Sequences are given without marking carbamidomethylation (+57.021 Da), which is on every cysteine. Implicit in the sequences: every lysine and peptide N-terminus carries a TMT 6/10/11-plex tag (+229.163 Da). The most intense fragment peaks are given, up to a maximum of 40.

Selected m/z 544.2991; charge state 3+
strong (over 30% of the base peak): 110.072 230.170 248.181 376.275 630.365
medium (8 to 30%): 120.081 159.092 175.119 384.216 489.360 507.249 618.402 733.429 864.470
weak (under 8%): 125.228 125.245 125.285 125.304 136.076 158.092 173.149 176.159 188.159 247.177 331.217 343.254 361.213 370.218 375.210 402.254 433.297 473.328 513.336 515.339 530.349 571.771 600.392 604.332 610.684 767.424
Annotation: 376.275: y1; 489.360: y2; 618.402: y3; 733.429: y4; 864.470: y5; 331.217: b1; 402.254: b2; 515.339: b3; 630.365: b4; 767.424: b5; 384.216: b5++; 507.249: b7++; 571.771: b8++; 600.392: y3-H2O; 375.210: b5-H2O++; 110.072: immonium H; 230.170: tag ion
Match: TALDHMDEIK [0.99]
Mods: only the fixed ones; Chemical formula: C65[13C]8H121N15[15N]2O22S; Theoretical neutral mass: 1629.8802 Da; Intensity explained: 62%; Protein: Hemoglobin subunit beta-1 (hbb1, P84610); Organism: Gadus morhua; Neutral mass: 1629.875 Da; Residues the ladder does not order: none

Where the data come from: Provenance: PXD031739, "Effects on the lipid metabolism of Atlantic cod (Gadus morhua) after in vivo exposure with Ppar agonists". The sample material stems from Gadus morhua. Conditions of this sample: material: liver. Protease: trypsin. Instrument: Q Exactive, HCD.